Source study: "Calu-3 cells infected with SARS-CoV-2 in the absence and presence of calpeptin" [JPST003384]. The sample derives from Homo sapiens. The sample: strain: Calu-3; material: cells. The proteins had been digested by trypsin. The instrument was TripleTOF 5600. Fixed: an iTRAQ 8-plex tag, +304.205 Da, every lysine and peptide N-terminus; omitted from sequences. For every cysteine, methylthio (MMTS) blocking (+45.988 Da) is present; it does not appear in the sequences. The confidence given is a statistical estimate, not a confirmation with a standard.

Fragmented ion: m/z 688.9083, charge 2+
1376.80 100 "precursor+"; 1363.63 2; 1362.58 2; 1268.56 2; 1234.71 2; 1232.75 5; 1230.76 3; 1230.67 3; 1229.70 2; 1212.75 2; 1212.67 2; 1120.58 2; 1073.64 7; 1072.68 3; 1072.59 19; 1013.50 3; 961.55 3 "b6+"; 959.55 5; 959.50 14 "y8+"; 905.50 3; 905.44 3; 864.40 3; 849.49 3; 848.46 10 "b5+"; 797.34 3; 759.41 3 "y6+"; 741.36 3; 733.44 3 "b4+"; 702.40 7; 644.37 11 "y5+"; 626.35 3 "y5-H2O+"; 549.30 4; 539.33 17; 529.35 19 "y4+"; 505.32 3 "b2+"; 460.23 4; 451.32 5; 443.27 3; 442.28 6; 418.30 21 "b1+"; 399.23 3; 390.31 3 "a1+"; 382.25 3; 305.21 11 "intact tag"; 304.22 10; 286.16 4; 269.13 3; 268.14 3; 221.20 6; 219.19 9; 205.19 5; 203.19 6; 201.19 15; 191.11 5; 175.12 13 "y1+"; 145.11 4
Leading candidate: LSLDDLLQR (prob. 0.99)
Precursor mass error: +3.1 ppm; Matched intensity: 52%; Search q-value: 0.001; From protein: Multifunctional protein CAD (CAD, P27708); Location: 1723-1731; Organism: Homo sapiens; Order taken from the database: L7-Q8